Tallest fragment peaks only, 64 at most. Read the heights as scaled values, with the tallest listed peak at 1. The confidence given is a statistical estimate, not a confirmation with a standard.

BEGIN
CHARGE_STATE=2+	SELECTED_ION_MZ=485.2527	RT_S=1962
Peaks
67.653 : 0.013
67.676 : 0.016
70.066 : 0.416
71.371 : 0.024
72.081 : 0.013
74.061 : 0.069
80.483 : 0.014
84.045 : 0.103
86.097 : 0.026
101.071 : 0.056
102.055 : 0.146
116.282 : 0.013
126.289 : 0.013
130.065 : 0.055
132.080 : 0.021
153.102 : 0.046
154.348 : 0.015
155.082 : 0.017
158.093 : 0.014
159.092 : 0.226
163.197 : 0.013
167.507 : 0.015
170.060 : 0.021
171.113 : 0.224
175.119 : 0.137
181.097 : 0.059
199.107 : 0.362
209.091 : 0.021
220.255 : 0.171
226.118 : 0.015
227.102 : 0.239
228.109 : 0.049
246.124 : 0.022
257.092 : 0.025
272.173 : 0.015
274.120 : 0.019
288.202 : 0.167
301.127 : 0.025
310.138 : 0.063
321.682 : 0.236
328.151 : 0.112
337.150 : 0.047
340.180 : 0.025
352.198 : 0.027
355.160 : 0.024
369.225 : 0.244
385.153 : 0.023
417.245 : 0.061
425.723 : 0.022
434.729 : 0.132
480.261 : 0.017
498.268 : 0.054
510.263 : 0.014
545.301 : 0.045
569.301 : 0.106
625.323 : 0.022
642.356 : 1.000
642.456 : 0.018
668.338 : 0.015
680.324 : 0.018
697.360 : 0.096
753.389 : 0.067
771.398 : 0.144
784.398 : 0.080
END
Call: TPEPQELR
Confidence in the match: almost certain
Chemical formula: C41H68N12O15; Monoisotopic mass: 968.4927 Da; Precursor mass error: -1.9 ppm; Bonds covered: 7 of 7; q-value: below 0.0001; Protein match: PDZ and LIM domain protein Zasp (Zasp52, A1ZA47); Location: 1420-1427; Neutral mass: 968.491 Da
Assigned peaks: 175.119 y(1); 288.202 y(2); 417.245 y(3); 545.301 y(4); 642.356 y(5); 321.682 y(5)²⁺; 771.398 y(6); 434.729 y(7)²⁺; 199.107 b(2); 328.151 b(3); 158.093 y(1)-NH3; 753.389 y(6)-H2O; 425.723 y(7)-H2O²⁺; 181.097 b(2)-H2O; 310.138 b(3)-H2O; 74.061 a(1); 171.113 a(2); 209.091 internal-PE-H2O; 226.118 internal-PQ; 227.102 internal-PE; 337.150 internal-EPQ-H2O; 355.160 internal-EPQ; 70.066 imm(P); 84.045 imm(E-H2O); 86.097 imm(L/I); 101.071 imm(Q); 102.055 imm(E)
Further peaks fit a co-eluting peptide: WSQAEPPR [z=2] - 272.173 y(2); 274.120 b(2); 369.225 y(3); 498.268 y(4); 569.301 y(5); 697.360 y(6); 784.398 y(7)

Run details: The sample was obtained from Drosophila melanogaster. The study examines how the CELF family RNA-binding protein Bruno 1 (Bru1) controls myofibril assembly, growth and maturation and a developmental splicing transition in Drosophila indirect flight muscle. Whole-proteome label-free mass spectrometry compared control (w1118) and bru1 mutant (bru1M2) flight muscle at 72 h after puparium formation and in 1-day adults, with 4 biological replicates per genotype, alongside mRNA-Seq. enzyme=trypsin. Acquisition: HCD on Q Exactive HF.